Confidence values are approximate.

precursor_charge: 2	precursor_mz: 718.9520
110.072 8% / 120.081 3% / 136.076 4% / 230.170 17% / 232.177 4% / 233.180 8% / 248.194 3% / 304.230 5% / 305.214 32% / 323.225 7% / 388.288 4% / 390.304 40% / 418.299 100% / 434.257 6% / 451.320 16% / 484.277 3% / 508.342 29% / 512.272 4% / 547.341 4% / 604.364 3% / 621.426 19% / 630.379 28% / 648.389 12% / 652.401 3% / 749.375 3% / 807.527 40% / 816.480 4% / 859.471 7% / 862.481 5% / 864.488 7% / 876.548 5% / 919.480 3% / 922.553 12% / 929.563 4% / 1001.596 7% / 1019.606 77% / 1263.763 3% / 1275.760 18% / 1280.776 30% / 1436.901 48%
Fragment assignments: 305.214 intact tag, 390.304 a1, 418.299 b1, 451.320 y1, 508.342 y2, 512.272 int PN[Deamidated]SVL, 621.426 y3, 630.379 b3, 807.527 y5, 816.480 b5, 922.553 y6, 929.563 b6, 1001.596 y7-H2O, 1019.606 y7, 1436.901 precursor
Likeliest peptide: [TMTpro]-LPN[Deamidated]SVLGK[TMTpro]
Posterior probability: 0.99
Chemical formula: C53[13C]14H115N11[15N]4O18
Precursor mass error: -0.1 ppm
Share of listed intensity explained: 73%
Cleavages seen: 6 of 7
Protein: EH domain-containing protein 2 (EHD2, A0A9F2MZI5)
Neutral mass: 1435.889 Da
Order not shown by the fragments: S4-V5

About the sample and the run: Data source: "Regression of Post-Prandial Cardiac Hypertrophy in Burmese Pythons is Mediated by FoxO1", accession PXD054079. Source species: Python bivittatus. The study asks how post-prandial cardiac hypertrophy in Burmese pythons regresses during fasting after a meal. Python ventricular tissue from several feeding timepoints (2 pythons per timepoint, 2 preparations per ventricle) was profiled by TMT-based proteomics alongside transcriptomics, and FoxO1 function was tested in cultured cardiomyocytes treated with post-fed python plasma. Sample conditions: material: heart ventricle tissue; mixed: pooled feeding timepoints (TMT multiplex). Protease for the digest: trypsin. Which instrument? Q Exactive HF-X. These are deconvoluted peaks, so an ion of higher charge, the precursor included, can appear at its 1+ m/z.